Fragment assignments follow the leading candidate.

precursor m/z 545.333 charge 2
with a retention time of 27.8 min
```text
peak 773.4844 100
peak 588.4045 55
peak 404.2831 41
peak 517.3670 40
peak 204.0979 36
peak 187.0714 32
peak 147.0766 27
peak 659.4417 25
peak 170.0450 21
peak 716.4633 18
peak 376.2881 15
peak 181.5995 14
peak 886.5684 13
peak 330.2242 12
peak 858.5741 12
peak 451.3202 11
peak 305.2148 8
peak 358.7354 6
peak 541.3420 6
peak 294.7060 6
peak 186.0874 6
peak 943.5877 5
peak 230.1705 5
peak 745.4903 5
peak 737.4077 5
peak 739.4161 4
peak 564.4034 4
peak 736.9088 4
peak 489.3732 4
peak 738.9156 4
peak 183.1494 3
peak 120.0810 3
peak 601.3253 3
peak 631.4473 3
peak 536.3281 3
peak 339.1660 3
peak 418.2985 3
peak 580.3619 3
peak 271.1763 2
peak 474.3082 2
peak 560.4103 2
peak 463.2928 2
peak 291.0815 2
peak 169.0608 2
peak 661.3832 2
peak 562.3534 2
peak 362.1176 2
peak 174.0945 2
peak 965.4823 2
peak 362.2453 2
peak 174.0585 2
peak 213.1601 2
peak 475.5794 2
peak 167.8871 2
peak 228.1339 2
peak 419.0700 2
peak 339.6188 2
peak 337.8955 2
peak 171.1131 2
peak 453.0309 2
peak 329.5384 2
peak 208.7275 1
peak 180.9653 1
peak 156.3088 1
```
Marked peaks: 147.0766 (y1), 171.1131 (internal-GL), 186.0874 (y2-18), 187.0714 (y2-17), 204.0979 (y2), 228.1339 (internal-GGL), 305.2148 (whole tag), 376.2881 (a1), 404.2831 (b1), 489.3732 (a2), 517.3670 (b2), 536.3281 (prec-18^2), 560.4103 (a3), 588.4045 (b3), 631.4473 (a4), 659.4417 (b4), 716.4633 (b5), 745.4903 (a6), 773.4844 (b6), 858.5741 (a7), 886.5684 (b7), 943.5877 (b8)
Peptide: (tmtpro)-VLAAGGLGQ - 0.99
Modifications: a TMTpro tag on the N-terminus
Formula: C42[13C]7H85N11[15N]2O14
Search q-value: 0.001
From protein: Zinc finger CCCH domain-containing protein 4 (Zc3h4, Q6ZPZ3)
Protein positions: 1126-1134
Observed mass: 1088.651 Da
Residues whose order the peaks leave open: none

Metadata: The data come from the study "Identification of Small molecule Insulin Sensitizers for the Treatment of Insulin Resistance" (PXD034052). In terms of species, the sample is from Mus musculus. Reduction, alkylation, SP3 cleanup, trypsin/Lys-C digestion, TMTpro-16plex labelling, pooling, basic pH reverse-phase fractionation (24 fractions, 12 analysed), stage-tip desalting, LC-MS/MS on Orbitrap Eclipse. Recorded for this sample: multiplex: pooled TMTpro-16plex channels of mixed experimental conditions. Protein digestion was performed with trypsin. Spectra from Orbitrap Eclipse, fragmentation method HCD.